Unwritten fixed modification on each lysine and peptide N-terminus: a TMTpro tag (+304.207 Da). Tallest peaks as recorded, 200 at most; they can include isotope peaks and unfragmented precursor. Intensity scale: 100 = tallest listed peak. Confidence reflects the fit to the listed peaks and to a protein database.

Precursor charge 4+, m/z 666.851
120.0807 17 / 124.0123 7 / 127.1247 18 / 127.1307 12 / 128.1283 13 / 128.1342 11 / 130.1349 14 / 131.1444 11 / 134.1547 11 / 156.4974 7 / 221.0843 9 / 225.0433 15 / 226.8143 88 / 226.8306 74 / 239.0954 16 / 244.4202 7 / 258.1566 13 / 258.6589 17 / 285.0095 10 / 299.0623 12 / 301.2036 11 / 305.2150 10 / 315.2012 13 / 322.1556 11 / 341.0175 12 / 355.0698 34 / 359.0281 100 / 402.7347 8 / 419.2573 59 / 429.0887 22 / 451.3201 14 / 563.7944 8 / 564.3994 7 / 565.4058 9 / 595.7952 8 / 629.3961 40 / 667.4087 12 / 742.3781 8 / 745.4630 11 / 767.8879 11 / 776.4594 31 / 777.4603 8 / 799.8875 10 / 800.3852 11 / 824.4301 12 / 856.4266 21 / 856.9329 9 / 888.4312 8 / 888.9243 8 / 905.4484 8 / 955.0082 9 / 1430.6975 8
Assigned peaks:
immonium F: 120.0807
reporter ion: 127.1247
reporter ion: 127.1307
reporter ion: 128.1283
reporter ion: 128.1342
reporter ion: 130.1349
reporter ion: 131.1444
reporter ion: 134.1547
y2-CH4SO: 258.1566
whole tag: 305.2150
y2: 322.1556
b1: 419.2573
y7-CH4SO^2: 563.7944
y7^2: 595.7952
b3: 629.3961
b4: 776.4594
b4 M+1: 777.4603
y12-CH4SO^2: 856.4266
y12-CH4SO^2 M+1: 856.9329
y12^2: 888.4312
Rank 1: NPLFLLDEIDKM[Oxidation]SSDM[Oxidation]R
P(correct): 0.90
Mods: oxidation on M12 and oxidation on M16
Explained intensity: 36%
Backbone bonds with an ion: 6 of 16
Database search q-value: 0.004
Measured neutral mass: 2663.375 Da

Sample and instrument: Proteins were subjected to digestion with trypsin. The experiment used Orbitrap Fusion Lumos as its mass spectrometer.